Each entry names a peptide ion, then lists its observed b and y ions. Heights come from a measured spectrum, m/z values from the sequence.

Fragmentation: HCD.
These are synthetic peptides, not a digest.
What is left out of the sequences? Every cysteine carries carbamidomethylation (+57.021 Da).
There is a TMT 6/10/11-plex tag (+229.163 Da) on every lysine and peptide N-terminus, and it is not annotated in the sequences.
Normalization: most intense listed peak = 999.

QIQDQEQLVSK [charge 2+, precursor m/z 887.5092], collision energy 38
358.229[999] [b1] 376.276[559] [y1] 463.308[659] [y2] 471.313[440] [b2] 562.376[430] [y3] 599.371[300] [b3] 675.460[190] [y4] 714.398[669] [b4] 803.519[190] [y5] 842.457[150] [b5]
932.561[150] [y6] 971.500[240] [b6] 1060.620[190] [y7] 1099.558[350] [b7] 1175.647[110] [y8] 1212.642[200] [b8] 1303.706[70] [y9] 1311.711[140] [b9] 1416.790[70] [y10]

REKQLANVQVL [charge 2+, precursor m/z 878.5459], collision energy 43
132.102[50] [y1] 231.170[50] [y2] 386.271[70] [b1] 515.314[60] [b2] 557.361[140] [b5++] 592.879[200] [b6++] 649.901[999] [b7++] 699.435[160] [b8++] 763.464[130] [b9++] 872.572[20] [b3]
1000.630[20] [b4] 1113.714[30] [b5] 1184.752[20] [b6] 1298.794[80] [b7]

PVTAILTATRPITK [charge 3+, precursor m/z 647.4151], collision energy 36
344.234[100] [y4++] 376.276[609] [y1] 422.284[30] [y5++] 426.291[160] [b2] 472.808[60] [y6++] 477.323[210] [y2] 508.327[30] [y7++] 527.339[130] [b3] 558.851[40] [y8++] 590.407[60] [y3]
598.376[270] [b4] 615.393[230] [y9++] 627.393[509] [b10++] 671.935[100] [y10++] 687.460[999] [y4] 707.453[180] [y11++] 711.460[330] [b5] 757.977[310] [y12++] 782.985[60] [b13++] 807.511[160] [y13++]
824.544[210] [b6] 925.592[100] [b7] 996.629[30] [b8] 1015.646[50] [y7] 1116.694[110] [y8] 1229.778[120] [y9] 1342.862[60] [y10]

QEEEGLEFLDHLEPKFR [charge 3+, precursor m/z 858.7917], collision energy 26
120.081[105] [F immonium] 175.119[79] [y1] 358.229[79] [b1] 388.753[184] [y4++] 487.271[79] [b2] 578.345[999] [y7++] 616.314[79] [b3] 635.859[79] [y8++] 692.401[26] [y9++] 745.357[105] [b4]
765.935[105] [y10++] 776.498[289] [y4] 778.875[131] [b11++] 802.378[105] [b5] 830.456[131] [y11++] 835.417[53] [b12++] 899.938[105] [b13++] 905.541[184] [y5] 915.462[131] [b6] 980.031[26] [y14++]
1018.625[131] [y6] 1044.505[289] [b7] 1109.073[79] [y16++] 1155.684[131] [y7] 1191.573[105] [b8] 1200.628[105] [b16++] 1270.711[79] [y8] 1304.657[53] [b9] 1383.795[26] [y9] 1419.684[421] [b10]
1530.863[26] [y10]

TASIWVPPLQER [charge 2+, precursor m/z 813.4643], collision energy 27
175.119[190] [y1] 304.162[10] [y2] 331.218[170] [b1] 402.255[160] [b2] 432.220[20] [y3] 489.287[200] [b3] 602.371[360] [b4] 642.357[50] [y5] 739.410[999] [y6] 788.450[390] [b5]
838.478[190] [y7] 887.519[849] [b6] 1024.557[260] [y8] 1137.641[70] [y9] 1224.674[100] [y10] 1295.711[70] [y11] 1451.810[20] [b11]

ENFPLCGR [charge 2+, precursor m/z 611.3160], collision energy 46
175.119[390] [y1] 232.140[190] [y2] 359.213[380] [b1] 392.171[100] [y3] 473.256[999] [b2] 505.255[40] [y4] 602.308[320] [y5] 620.324[769] [b3] 717.377[90] [b4] 749.376[100] [y6]
830.461[60] [b5] 863.419[120] [y7]